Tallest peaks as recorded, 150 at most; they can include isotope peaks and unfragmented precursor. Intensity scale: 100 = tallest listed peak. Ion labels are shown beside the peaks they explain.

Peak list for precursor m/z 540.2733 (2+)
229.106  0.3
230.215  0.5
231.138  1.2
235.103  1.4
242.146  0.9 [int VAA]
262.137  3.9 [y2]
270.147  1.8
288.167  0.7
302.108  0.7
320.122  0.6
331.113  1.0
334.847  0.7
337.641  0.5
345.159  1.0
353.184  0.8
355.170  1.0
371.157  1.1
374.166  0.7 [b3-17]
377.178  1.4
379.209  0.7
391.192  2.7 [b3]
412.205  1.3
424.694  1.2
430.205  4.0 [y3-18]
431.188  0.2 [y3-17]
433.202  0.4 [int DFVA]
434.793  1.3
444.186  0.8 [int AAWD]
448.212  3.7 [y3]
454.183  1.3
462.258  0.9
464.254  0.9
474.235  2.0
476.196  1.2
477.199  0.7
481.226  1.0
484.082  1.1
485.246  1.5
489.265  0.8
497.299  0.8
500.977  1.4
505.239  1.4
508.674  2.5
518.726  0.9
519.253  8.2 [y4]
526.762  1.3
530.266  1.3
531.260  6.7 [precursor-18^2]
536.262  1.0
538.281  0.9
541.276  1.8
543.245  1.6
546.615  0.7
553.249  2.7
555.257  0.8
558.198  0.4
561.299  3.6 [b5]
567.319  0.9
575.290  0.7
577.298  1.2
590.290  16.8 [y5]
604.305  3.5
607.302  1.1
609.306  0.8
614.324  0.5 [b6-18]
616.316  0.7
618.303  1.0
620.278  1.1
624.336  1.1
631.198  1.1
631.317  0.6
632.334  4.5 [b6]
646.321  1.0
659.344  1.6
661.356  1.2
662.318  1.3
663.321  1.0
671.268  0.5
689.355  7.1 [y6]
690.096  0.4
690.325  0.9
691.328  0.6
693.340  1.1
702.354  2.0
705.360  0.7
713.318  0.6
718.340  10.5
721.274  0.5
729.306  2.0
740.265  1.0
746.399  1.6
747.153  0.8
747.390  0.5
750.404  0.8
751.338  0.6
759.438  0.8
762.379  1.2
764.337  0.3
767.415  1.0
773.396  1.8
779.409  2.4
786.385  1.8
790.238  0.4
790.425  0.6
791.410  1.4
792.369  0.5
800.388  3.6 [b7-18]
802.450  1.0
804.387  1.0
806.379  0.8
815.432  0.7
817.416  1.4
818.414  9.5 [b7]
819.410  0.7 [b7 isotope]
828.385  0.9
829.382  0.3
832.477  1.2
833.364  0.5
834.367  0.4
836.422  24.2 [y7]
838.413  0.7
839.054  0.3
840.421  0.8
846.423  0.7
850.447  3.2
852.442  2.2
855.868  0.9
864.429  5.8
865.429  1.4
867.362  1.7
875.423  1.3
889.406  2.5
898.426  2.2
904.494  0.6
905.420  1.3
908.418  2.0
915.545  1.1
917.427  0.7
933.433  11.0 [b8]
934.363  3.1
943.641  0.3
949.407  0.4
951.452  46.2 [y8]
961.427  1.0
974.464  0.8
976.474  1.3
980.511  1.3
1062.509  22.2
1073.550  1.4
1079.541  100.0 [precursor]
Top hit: KDFVAAWDK (0.99)
Modified residues: none
Elemental formula: C51H74N12O14
Calculated mass: 1078.5447 Da
Precursor error: -11.8 ppm
Matched intensity: 60%
Bonds covered: 8 of 8
From protein: Catalase-peroxidase (katG, A0A9W4U6S2)
Organism: Periconia digitata
Stretches of unproven order: none

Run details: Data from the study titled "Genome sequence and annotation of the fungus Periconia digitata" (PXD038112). Species of origin: Periconia digitata. The sample: strain: Y3 (CNCM I-4278); material: mycelium. Proteins were digested with trypsin. Run on timsTOF Pro.